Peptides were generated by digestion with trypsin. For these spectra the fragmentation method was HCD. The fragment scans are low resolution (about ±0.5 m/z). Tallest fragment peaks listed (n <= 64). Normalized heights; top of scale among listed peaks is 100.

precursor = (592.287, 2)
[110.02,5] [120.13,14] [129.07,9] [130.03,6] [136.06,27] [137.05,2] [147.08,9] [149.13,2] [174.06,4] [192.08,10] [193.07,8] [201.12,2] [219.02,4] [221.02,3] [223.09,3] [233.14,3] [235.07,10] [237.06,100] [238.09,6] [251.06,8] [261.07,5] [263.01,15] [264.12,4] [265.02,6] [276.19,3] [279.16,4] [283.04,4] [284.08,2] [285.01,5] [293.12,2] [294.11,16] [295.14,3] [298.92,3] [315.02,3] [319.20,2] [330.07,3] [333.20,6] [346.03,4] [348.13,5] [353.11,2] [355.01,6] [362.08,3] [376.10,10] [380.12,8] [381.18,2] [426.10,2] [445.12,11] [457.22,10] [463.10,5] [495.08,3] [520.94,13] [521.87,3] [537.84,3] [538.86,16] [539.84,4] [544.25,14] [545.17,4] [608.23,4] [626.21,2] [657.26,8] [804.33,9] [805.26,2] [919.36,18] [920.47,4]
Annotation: 120.13 is immonium F, 129.07 is y1-H2O, 136.06 is immonium Y, 147.08 is y1, 237.06 is a2, 265.02 is b2, 276.19 is y2-H2O, 294.11 is y2, 362.08 is b3-H2O, 380.12 is b3, 381.18 is b3 13C, 457.22 is y3, 544.25 is y4, 545.17 is y4 13C, 657.26 is y5, 804.33 is y6, 805.26 is y6 13C, 919.36 is y7, 920.47 is y7 13C
Match: TYDFLSYFK
Probability: 99%
Monoisotopic mass: 1182.5597 Da; Backbone bonds with an ion: 7 of 8; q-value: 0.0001